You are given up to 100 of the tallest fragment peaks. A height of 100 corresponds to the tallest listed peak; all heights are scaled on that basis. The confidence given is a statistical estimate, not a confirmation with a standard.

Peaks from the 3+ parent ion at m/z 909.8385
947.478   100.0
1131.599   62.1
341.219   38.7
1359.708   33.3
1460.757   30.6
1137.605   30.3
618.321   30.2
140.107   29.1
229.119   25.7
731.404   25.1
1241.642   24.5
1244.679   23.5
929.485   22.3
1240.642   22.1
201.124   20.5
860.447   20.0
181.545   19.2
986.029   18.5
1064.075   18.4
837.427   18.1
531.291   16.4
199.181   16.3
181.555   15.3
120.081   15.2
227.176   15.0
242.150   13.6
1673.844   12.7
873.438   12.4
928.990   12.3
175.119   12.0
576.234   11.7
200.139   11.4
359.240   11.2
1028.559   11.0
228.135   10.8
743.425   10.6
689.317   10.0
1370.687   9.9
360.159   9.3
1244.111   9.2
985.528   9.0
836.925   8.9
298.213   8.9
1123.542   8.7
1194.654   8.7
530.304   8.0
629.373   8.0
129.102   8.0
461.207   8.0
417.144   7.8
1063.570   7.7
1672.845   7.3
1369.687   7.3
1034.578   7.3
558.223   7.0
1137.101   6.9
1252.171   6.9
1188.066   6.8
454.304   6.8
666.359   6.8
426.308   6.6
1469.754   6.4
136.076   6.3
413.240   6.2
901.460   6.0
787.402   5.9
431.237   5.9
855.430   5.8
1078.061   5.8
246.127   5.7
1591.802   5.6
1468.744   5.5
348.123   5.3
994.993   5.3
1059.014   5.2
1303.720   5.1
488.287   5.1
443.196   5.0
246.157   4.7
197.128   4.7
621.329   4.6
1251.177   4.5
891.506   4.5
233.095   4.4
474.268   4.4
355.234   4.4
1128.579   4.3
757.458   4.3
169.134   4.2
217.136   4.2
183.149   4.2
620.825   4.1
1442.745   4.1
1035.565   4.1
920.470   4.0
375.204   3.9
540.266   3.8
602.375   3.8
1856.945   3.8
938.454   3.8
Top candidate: ILNIFGVIK[+57.0215]GFVEPDHYVVVGAQR [leaning]
Precursor neutral mass: 2726.494 Da
Assigned peaks:
175.119  y_1
431.237  y_4
530.304  y_5
629.373  y_6
891.506  y_8
1028.559  y_9
1240.642  y_11
620.825  y_11²⁺
1369.687  y_12
1468.744  y_13
1672.845  y_15
836.925  y_15²⁺
929.485  y_16²⁺
986.029  y_17²⁺
1035.565  y_18²⁺
1064.075  y_19²⁺
1137.605  y_20²⁺
1251.177  y_22²⁺
227.176  b_2
341.219  b_3
454.304  b_4
757.458  b_7
920.470  y_16-H2O²⁺
199.181  a_2
426.308  a_4
228.135  int(VGA)
298.213  int(VVV)
355.234  int(VVVG)
375.204  int(NIF)
488.287  int(LNIF)
120.081  imm F
136.076  imm Y
621.329  y_11²⁺+i
1241.642  y_11+i
1370.687  y_12+i
1469.754  y_13+i
1673.844  y_15+i

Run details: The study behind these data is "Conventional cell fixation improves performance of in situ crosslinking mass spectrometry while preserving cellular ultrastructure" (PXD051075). The study's record names Escherichia coli and Homo sapiens. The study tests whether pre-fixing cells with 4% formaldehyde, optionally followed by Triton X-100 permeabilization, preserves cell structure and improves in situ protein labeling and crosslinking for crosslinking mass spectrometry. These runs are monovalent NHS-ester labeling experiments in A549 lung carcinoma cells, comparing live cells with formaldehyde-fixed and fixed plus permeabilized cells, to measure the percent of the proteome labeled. Recorded for this sample: strain: A549; material: cells; treatment: no fixation; dose: 1 mM labeling reagent; time: 30 min labeling; medium: Ham's F-12K with 10% FBS. Digestion was done with trypsin. The peptide ions were fragmented by HCD; the mass spectrometer was Orbitrap Eclipse.